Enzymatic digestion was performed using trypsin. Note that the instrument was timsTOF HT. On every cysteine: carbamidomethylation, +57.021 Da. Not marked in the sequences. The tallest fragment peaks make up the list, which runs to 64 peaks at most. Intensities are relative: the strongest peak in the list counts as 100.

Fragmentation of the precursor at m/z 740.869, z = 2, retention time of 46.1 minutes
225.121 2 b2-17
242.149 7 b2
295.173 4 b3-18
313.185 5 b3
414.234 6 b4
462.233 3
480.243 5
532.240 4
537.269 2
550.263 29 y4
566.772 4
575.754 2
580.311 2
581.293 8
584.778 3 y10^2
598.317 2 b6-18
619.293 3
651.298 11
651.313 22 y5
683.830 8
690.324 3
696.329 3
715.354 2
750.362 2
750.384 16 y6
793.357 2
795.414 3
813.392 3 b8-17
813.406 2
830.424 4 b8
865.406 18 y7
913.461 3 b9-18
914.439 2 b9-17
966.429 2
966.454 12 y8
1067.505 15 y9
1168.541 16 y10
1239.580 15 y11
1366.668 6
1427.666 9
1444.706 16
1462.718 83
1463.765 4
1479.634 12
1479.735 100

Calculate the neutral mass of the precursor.
1479.723 Da = 2 × (m/z − 1.00728).

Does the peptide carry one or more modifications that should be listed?
None to report.

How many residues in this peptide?
13 amino acid residues.

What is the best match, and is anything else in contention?
QLATTTDVTPYDR (very high)